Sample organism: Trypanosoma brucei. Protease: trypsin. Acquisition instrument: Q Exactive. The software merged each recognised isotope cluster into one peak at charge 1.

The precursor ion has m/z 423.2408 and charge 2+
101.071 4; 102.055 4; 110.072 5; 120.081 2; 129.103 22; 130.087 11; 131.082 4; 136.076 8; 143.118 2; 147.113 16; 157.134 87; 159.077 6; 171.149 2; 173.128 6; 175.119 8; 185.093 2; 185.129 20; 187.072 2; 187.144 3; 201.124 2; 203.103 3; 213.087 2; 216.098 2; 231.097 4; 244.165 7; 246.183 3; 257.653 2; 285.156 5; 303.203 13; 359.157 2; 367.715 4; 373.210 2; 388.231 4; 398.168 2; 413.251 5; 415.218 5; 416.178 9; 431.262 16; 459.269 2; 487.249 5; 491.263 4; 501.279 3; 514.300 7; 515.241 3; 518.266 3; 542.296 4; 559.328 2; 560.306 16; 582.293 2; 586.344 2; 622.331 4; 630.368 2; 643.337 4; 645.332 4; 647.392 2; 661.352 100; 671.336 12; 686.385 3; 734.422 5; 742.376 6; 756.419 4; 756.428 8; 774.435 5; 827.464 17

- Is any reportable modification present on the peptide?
  The answer is no.

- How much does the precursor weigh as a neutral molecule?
  Evaluating 2 × (m/z − 1.00728) gives 844.467 Da.

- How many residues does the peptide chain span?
  The peptide is 8 residues long.

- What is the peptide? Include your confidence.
  ALTEQGVK
Estimated confidence: 0.99
Not ruled out: -

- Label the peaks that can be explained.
  101.071 = imm. Q; 102.055 = imm. E; 129.103 = y1-H2O; 130.087 = y1-NH3; 147.113 = y1; 157.134 = a2; 185.129 = b2; 203.103 = int(TE-CO); 213.087 = int(TE-H2O); 231.097 = int(TE); 246.183 = y2; 285.156 = int(QGV); 303.203 = y3; 359.157 = int(TEQ); 413.251 = y4-H2O; 415.218 = b4; 416.178 = int(TEQG); 431.262 = y4; 542.296 = y5-H2O; 560.306 = y5; 582.293 = b6-H2O; 643.337 = y6-H2O; 661.352 = y6; 756.428 = y7-H2O; 774.435 = y7

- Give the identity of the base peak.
  The ion observed at m/z 661.352 is y6. It represents the last 6 residues (TEQGVK), charge 1+.